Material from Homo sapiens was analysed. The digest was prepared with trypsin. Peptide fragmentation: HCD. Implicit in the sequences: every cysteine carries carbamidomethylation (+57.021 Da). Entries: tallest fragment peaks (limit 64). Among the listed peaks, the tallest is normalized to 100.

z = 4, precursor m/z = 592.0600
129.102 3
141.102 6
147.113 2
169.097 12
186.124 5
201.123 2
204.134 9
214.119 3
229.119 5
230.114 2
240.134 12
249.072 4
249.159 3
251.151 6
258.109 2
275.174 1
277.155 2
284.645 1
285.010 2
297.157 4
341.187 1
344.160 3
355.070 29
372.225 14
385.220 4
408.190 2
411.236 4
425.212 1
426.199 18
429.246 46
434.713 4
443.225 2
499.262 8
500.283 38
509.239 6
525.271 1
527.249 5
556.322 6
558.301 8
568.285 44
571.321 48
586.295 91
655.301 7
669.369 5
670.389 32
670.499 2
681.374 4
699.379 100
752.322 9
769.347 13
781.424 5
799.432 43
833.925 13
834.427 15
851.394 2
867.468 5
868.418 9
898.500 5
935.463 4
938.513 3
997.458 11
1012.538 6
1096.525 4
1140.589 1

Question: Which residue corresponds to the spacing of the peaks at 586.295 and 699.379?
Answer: The difference is 113.084, which corresponds to leucine or isoleucine (L/I), residue mass 113.084.

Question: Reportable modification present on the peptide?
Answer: No, none to report.

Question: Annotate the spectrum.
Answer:
| m/z | ion |
|---|---|
| 147.11 | y1 +K |
| 204.13 | y2 +G |
| 275.17 | y3 +A |
| 372.23 | y4 +P |
| 429.25 | y5 +G |
| 500.28 | y6 +A |
| 571.32 | y7 +A |
| 670.39 | y8 +V |
| 799.43 | y9 +E |
| 898.50 | y10 +V |
| 1012.54 | y11 +N |
| 833.93 | y18++ |
| 385.22 | b3 +RVE |
| 499.26 | b4 +N |
| 586.30 | b5 +S |
| 699.38 | b6 +I |
| 867.47 | b8 +PA |
| 938.51 | b9 +A |
| 129.10 | y1-H2O |
| 186.12 | y2-H2O |
| 781.42 | y9-H2O |
| 568.29 | b5-H2O |
| 284.65 | b5-H2O++ |
| 681.37 | b6-H2O |
| 341.19 | b6-H2O++ |
| 558.30 | a5 |
| 141.10 | int(PA-CO) |
| 169.10 | int(PA) |
| 201.12 | int(SI) |
| 214.12 | int(NV) |
| 229.12 | int(VE) |
| 230.11 | int(TQ) |
| 240.13 | int(PAA) |
| 258.11 | int(AGE) |
| 297.16 | int(PAAG) |
| 344.16 | int(TQN) |
| 426.20 | int(PAAGE) |
| 443.23 | int(TQNV) |
| 527.25 | int(PAAGET) |
| 834.43 | y18++ iso1 |

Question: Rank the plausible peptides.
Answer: RVENSIPAAGETQNVEVAAGPAGK (confidence 0.99)